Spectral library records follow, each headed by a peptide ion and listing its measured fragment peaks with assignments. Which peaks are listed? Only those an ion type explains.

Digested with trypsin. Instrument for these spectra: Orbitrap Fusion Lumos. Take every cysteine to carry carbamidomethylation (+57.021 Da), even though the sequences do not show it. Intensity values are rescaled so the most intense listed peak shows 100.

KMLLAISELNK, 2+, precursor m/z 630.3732
```text
129.102 [100] [y1-H2O]
261.156 [16] [y2]
486.312 [12] [b4]
557.345 [15] [b5]
590.313 [24] [y5]
621.862 [14] [prec-NH3^2+]
703.396 [22] [y6]
774.436 [56] [y7]
886.500 [17] [b8]
887.519 [40] [y8]
1000.598 [63] [y9]
1131.642 [42] [y10]
```
Confidence in the match: 0.99

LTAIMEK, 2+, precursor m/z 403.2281
```text
104.053 [14] [immonium M]
129.102 [22] [y1-H2O]
130.086 [16] [y1-NH3]
145.096 [8] [int. TA-CO]
147.112 [36] [y1]
157.133 [18] [int. AI-CO]
173.092 [15] [int. TA]
185.128 [26] [int. AI]
187.144 [66] [a2]
197.128 [24] [b2-H2O]
215.139 [19] [b2]
217.136 [9] [int. IM-CO]
233.096 [12] [int. ME-CO]
245.131 [7] [int. IM]
258.144 [47] [y2-H2O]
261.090 [23] [int. ME]
268.166 [14] [b3-H2O]
276.154 [56] [y2]
286.175 [33] [b3]
296.159 [6] [y5^2+]
316.169 [10] [int. AIM]
374.172 [6] [int. IME]
407.195 [100] [y3]
417.216 [10] [int. TAIM]
445.213 [5] [int. AIME]
520.280 [26] [y4]
591.315 [61] [y5]
674.353 [5] [y6-H2O]
692.361 [66] [y6]
```
Confidence in the match: 0.99

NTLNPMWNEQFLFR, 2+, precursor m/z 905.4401
```text
159.091 [4] [immonium W]
175.119 [10] [y1]
188.102 [18] [a2]
198.087 [13] [b2-H2O]
201.105 [4] [int. PM-CO]
216.098 [29] [b2]
228.135 [3] [int. LN]
229.101 [4] [int. PM]
301.189 [4] [a3]
311.173 [8] [b3-H2O]
322.187 [8] [y2]
329.181 [10] [b3]
343.141 [4] [int. NPM]
415.178 [3] [int. PMW]
425.210 [4] [b4-H2O]
426.201 [4] [b4-NH3]
519.222 [3] [int. NEQF]
523.249 [4] [b5-NH3]
684.332 [5] [y10^2+]
710.400 [10] [y5]
936.449 [5] [y7-NH3]
953.476 [32] [y7]
1139.561 [40] [y8]
1270.605 [13] [y9]
1367.652 [100] [y10]
1481.703 [30] [y11]
```
Confidence in the match: 0.99

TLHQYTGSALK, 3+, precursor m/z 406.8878
```text
101.070 [13] [immonium Q]
110.071 [59] [immonium H]
129.102 [57] [y1-H2O]
130.086 [51] [y1-NH3]
136.075 [77] [immonium Y]
147.113 [100] [y1]
187.144 [49] [a2]
198.087 [33] [int. GSA-H2O]
216.098 [10] [int. GSA]
242.186 [10] [y2-H2O]
251.151 [31] [int. LH]
260.196 [38] [y2]
266.124 [36] [int. HQ]
331.232 [15] [y3]
334.185 [14] [b3-H2O]
352.200 [20] [b3]
364.175 [27] [b6-NH3^2+]
418.263 [20] [y4]
475.287 [60] [y5]
480.256 [21] [b4]
502.760 [9] [y9^2+]
576.337 [19] [y6]
739.390 [9] [y7]
867.461 [10] [y8]
```
Confidence in the match: 0.99